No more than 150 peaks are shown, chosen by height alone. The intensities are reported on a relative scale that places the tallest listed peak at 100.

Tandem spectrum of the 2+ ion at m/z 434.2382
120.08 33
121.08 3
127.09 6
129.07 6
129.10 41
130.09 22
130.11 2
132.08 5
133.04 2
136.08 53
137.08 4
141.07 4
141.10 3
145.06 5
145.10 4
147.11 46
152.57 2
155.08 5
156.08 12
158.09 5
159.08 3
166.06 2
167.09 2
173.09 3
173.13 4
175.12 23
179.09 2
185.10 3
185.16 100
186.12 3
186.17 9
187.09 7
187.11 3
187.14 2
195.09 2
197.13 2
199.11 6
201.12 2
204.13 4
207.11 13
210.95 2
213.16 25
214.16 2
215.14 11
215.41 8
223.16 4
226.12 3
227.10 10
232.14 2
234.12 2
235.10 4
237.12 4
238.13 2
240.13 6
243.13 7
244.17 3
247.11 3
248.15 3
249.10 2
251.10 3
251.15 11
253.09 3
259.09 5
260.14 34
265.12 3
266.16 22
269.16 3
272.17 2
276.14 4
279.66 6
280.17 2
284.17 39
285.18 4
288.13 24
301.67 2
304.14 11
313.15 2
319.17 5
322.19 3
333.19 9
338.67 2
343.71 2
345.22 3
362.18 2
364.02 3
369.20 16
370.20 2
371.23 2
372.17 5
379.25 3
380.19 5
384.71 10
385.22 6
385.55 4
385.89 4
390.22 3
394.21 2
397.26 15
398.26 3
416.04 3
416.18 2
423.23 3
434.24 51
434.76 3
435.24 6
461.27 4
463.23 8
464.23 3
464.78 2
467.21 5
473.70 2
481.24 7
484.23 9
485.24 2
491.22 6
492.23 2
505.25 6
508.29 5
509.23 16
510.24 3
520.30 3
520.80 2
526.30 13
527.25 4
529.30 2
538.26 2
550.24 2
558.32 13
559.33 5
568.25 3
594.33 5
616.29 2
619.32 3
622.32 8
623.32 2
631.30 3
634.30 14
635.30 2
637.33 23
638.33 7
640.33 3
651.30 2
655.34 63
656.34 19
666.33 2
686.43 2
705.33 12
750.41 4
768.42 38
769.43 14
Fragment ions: y1 +R (175.12), b2 +HL (251.15), b3 +E (380.19), b4 +E (509.23), b5 +L (622.32), y1-NH3 (158.09), b3-H2O (362.18), b4-H2O (491.22), a2 (223.16), a4 (481.24), b5 13C (623.32)
Top candidate: HLEELAR (prob. 25%); alternatively anything else (prob. 75%)
Measured neutral mass: 866.462 Da

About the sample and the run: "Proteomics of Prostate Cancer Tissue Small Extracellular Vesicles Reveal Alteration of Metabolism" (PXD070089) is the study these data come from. organism=Mus musculus. Digestion enzyme: trypsin. Run on Q Exactive HF, fragmented with HCD.